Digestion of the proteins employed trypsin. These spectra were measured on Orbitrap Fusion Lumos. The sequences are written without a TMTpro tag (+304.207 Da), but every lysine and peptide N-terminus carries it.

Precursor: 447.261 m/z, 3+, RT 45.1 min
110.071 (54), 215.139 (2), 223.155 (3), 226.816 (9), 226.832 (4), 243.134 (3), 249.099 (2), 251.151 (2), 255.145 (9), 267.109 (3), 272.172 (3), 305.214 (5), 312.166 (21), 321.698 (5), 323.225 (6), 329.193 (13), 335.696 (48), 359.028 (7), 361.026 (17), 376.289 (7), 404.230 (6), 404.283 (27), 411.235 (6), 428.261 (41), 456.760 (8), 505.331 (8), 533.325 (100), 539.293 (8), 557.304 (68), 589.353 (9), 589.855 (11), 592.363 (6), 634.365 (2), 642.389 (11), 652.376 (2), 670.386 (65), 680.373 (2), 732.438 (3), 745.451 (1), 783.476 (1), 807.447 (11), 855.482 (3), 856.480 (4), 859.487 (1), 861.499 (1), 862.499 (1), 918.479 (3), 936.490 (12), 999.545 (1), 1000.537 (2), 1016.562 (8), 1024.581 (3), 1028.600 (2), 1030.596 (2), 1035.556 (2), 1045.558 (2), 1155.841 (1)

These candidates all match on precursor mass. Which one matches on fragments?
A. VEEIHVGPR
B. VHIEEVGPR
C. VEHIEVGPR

Option: C; peptide: VEHIEVGPR.

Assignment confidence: 99%
Annotated peaks: imm H (110.071), int IE-CO (215.139), int HI-CO (223.155), int IE (243.134), int EH-H2O (249.099), int HI (251.151), y2-NH3 (255.145), int EH (267.109), y2 (272.172), tag ion (305.214), y3-NH3 (312.166), y3 (329.193), b3^2 (335.696), a1 (376.289), y7^2 (404.230), b1 (404.283), y4-NH3 (411.235), y4 (428.261), b5^2 (456.760), a2 (505.331), b2 (533.325), y5-H2O (539.293), y5 (557.304), a3 (642.389), b3-H2O (652.376), b3 (670.386), b4 (783.476), y7 (807.447), y8-H2O (918.479), y8 (936.490)